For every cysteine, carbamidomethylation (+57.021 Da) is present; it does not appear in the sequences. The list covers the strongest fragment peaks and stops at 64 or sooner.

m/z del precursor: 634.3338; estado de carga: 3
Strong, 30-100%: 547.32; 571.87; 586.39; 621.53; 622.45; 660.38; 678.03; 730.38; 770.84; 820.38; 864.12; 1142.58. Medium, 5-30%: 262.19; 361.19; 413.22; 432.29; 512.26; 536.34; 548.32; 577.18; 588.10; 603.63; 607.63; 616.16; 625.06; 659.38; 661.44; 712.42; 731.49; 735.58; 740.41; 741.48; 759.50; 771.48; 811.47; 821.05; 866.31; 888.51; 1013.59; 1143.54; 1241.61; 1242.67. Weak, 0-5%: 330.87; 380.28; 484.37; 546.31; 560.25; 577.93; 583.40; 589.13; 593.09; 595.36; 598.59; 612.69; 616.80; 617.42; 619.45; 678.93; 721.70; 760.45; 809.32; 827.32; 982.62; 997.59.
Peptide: AVLDM(ox)LAPWEVLDAVSR
Assignment confidence: 0.99
Precursor error: +1.6 ppm | Cleavages seen: 12 of 16 | Species: Mycobacterium tuberculosis | Neutral mass: 1899.980 Da | Order not fixed by the main ion series: A1-M5
Assigned peaks: 547.32 y5, 730.38 b7, 621.53 b11++, 660.38 y6, 586.39 y10++, 770.84 b14++, 678.03 b12++, 1142.58 b10, 820.38 b15++, 571.87 b10++, 864.12 b16++, 1241.61 b11, 432.29 y4, 361.19 y3, 759.50 y7, 735.58 b13++, 659.38 b6, 548.32 y5 13C, 1143.54 b10 13C, 262.19 y2, 731.49 b7 13C, 661.44 y6 13C, 811.47 b15-H2O++, 888.51 y8, 1013.59 b9, 712.42 b7-H2O, 380.28 y7++, 760.45 y7 13C, 546.31 b5, 827.32 b8

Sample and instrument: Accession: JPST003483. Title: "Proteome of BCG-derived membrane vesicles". The sample was taken from Mycobacterium tuberculosis variant bovis BCG. Experimental condition: strain: BCG; material: membrane vesicles; extract: SDS-PAGE in-gel tryptic digest. The proteins were cleaved with trypsin. The peptides were measured on LTQ Orbitrap Velos Pro. Fragment masses are of low resolution, good to about 0.5 m/z.